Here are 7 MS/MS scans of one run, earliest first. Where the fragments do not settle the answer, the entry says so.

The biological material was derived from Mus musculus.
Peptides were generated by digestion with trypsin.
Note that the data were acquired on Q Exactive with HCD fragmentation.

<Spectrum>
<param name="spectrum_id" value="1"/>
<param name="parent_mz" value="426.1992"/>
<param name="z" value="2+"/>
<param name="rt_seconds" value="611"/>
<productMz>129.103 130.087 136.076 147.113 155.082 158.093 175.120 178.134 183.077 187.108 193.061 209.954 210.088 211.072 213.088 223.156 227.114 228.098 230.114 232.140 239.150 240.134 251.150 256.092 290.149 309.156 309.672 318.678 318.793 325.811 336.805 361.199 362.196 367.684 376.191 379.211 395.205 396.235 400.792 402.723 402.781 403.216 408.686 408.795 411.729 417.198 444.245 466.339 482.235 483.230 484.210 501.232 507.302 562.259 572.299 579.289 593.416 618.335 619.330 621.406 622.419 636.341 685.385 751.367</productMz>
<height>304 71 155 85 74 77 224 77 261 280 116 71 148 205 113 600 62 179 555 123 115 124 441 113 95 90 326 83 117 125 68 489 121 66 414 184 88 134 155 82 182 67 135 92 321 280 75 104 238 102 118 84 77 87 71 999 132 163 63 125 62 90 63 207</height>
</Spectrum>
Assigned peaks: 136.076 Y immonium, 158.093 a2, 175.120 y1, 232.140 y2, 256.092 b3-17, 290.149 y5(2+), 395.205 y3, 417.198 prec-18(2+), 482.235 y4, 562.259 y5-17, 579.289 y5
Sequence: GQSPSYGR
Chance of being right: 90%

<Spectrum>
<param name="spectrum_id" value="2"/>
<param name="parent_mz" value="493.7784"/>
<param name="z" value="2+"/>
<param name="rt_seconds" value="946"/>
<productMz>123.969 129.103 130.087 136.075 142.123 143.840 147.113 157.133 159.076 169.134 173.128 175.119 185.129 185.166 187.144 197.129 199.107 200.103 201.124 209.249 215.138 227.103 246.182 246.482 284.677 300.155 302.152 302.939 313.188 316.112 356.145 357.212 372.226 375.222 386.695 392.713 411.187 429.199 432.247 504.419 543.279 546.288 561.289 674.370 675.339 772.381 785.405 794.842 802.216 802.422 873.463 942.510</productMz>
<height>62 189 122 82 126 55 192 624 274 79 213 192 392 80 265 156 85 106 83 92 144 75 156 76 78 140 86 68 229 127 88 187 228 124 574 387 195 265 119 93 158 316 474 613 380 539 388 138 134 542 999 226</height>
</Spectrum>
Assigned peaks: 129.103 y1-18, 130.087 y1-17, 147.113 y1, 157.133 a2, 185.129 b2, 200.103 AQ internal, 246.182 y2, 300.155 LE(+57.02) internal, 313.188 b3, 316.112 E(+57.02)E internal, 357.212 y3-18, 375.222 y3, 392.713 y6-18(2+), 411.187 LE(+57.02)E-18 internal, 429.199 LE(+57.02)E internal, 543.279 y4-18, 561.289 y4, 674.370 y5, 785.405 y6-17, 802.422 y6, 873.463 y7
Sequence: IAQLE(+57.02)EVK
Chance of being right: 65%
Other possibilities: IAQLEE(+57.02)VK (10%); anything else (25%)
Localization is not certain.

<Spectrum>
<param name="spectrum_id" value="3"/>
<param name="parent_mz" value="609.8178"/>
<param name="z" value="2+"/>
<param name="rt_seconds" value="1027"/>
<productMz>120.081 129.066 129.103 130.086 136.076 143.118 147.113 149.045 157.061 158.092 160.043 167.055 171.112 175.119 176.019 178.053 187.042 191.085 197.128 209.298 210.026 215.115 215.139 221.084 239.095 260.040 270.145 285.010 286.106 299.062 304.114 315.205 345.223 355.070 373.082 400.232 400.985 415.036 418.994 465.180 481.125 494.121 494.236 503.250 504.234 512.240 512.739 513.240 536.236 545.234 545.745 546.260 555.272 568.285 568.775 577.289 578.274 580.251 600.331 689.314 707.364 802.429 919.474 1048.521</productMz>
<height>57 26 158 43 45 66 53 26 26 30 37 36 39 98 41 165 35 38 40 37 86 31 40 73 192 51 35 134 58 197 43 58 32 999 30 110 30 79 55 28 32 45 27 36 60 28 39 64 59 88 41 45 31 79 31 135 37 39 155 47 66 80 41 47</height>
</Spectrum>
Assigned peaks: 129.103 y1-18, 130.086 y1-17, 147.113 y1, 157.061 b2-18, 286.106 b3-18, 304.114 b3, 315.205 y3, 802.429 y7
Sequence: SSEIEETKPAK
Chance of being right: 55%
Other possibilities: anything else (45%)

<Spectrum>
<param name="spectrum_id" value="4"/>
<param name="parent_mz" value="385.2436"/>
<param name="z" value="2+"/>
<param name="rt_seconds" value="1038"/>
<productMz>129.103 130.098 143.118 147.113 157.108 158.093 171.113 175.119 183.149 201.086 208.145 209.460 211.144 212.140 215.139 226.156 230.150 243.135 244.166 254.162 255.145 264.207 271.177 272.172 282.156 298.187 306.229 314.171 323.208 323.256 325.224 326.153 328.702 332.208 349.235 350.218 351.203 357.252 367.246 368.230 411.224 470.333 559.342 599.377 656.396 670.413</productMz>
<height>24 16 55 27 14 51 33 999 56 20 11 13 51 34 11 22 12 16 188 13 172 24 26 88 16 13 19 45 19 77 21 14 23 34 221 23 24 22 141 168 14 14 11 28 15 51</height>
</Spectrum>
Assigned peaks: 129.103 y1-18, 143.118 a2, 147.113 y1, 171.113 b2, 226.156 y2-18, 244.166 y2, 357.252 y3, 470.333 y4, 599.377 y5, 670.413 y6
Sequence: VAEILPK
Chance of being right: 90%

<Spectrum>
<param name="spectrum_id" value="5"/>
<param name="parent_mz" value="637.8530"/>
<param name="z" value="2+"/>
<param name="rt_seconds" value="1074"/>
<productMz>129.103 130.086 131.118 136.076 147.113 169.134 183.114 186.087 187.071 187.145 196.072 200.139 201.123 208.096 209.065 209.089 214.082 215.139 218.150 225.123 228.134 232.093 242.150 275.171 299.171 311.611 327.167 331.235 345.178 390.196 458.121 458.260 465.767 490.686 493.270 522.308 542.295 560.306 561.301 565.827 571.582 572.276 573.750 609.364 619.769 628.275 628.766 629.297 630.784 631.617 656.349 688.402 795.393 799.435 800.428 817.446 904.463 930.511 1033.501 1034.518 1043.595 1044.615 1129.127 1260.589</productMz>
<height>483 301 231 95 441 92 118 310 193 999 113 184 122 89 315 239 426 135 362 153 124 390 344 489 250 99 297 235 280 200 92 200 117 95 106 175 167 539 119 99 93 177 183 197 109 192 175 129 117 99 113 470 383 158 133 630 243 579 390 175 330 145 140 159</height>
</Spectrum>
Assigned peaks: 129.103 y1-18, 130.086 y1-17, 147.113 y1, 200.139 y2-18, 201.123 y2-17, 214.082 b2-18, 218.150 y2, 232.093 b2, 275.171 y3, 327.167 b3-18, 345.178 b3, 390.196 y4, 458.260 b4, 465.767 y9(2+), 522.308 y10(2+), 542.295 y6-18, 560.306 y6, 565.827 y11(2+), 688.402 y7, 799.435 y8-18, 800.428 y8-17, 817.446 y8, 930.511 y9, 1043.595 y10
Sequence: (+57.02)-SSLLEKGLDGAK
Chance of being right: 90%

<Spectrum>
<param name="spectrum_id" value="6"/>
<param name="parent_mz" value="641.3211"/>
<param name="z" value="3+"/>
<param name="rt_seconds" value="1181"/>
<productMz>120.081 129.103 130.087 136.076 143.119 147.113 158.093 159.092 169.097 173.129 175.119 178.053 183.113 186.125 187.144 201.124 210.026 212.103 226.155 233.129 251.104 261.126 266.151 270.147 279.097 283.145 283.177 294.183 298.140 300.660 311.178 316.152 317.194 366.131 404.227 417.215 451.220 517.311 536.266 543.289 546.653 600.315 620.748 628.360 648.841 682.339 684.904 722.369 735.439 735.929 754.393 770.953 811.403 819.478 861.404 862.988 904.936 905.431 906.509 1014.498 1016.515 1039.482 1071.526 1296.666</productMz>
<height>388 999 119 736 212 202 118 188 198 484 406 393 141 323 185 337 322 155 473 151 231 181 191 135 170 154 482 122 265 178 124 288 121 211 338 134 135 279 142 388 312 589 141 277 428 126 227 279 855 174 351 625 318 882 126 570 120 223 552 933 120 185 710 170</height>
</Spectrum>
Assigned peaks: 120.081 F immonium, 136.076 Y immonium, 158.093 y1-17, 173.129 a2, 175.119 y1, 183.113 b2-18, 201.124 b2, 298.140 b3-18, 300.660 y5(2+), 316.152 b3, 317.194 y3, 366.131 SDY internal, 417.215 b7-18(2+), 536.266 y9(2+), 600.315 y5, 648.841 y11(2+), 722.369 y12(2+), 811.403 y7, 904.936 y15(2+), 905.431 y15(2+) isotope, 1071.526 y9, 1296.666 y11
Sequence: LSDYFPKPYPNPE(+57.02)AAR
Chance of being right: 55%
Other possibilities: LSDYFPK(+57.02)PYPNPEAAR (5%); anything else (40%)
Localization is not certain.

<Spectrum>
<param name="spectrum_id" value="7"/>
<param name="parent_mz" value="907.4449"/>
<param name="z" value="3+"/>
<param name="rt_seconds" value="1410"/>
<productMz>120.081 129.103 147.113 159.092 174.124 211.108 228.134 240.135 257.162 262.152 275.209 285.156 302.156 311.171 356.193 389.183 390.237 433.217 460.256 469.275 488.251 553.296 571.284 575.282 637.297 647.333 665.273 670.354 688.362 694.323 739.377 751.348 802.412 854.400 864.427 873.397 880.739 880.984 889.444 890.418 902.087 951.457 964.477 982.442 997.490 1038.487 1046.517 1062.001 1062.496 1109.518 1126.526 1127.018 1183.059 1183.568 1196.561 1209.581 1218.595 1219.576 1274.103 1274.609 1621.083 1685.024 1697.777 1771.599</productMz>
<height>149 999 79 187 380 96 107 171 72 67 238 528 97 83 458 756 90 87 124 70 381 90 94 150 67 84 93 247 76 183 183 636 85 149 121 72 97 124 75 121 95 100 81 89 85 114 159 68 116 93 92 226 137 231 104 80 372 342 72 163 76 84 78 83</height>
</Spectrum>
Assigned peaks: 129.103 a1, 147.113 y1, 159.092 W immonium, 257.162 a2, 275.209 y2, 285.156 b2, 356.193 b3, 390.237 y3, 469.275 b4, 553.296 y4, 739.377 y5, 854.400 y6, 997.490 y16(2+), 1062.001 y17(2+), 1062.496 y17(2+) isotope, 1126.526 y18(2+), 1127.018 y18(2+) isotope, 1183.059 y19(2+), 1183.568 y19(2+) isotope, 1209.581 y20-18(2+), 1218.595 y20(2+), 1274.103 y21-17(2+), 1274.609 y21-17(2+) isotope
Sequence: (+57.02)-VQALEEANNDLENKIQDWYDKK
Chance of being right: 60%
Other possibilities: anything else (40%)